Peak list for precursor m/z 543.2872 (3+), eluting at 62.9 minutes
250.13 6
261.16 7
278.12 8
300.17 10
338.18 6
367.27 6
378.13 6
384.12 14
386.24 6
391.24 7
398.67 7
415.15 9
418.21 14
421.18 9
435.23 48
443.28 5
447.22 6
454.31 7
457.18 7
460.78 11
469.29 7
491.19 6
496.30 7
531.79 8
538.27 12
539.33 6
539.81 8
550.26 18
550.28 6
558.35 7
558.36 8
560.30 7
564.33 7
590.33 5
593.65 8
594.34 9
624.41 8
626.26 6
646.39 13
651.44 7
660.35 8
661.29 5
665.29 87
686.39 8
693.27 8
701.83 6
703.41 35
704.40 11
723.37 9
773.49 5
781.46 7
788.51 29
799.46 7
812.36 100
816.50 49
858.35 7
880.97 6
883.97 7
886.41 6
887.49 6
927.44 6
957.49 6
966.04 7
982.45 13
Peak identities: 338.18 is y2 | 435.23 is y3 | 550.26 is y4 | 665.29 is y5 | 812.36 is y6 | 982.45 is y8 | 646.39 is b5 | 703.41 is b6 | 816.50 is b7 | 418.21 is y3-NH3 | 686.39 is b6-NH3 | 799.46 is b7-NH3 | 261.16 is int. LF | 378.13 is int. FDD | 447.22 is int. FELG
Leading candidate: KKFELGLFDDPYR
Chance of being right: 99%
Mods: none; Share of listed intensity explained: 52%; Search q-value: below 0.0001; Protein match: Periplasmic beta-glucosidase (SAMN05444388_101366, A0A1M5GDM2); Protein positions: 345-357; Neutral mass: 1626.840 Da

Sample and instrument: The biological source of the sample is Flavobacterium johnsoniae. The sample: medium: CYE medium. For digestion, trypsin was used. What were the spectra measured on? timsTOF Pro.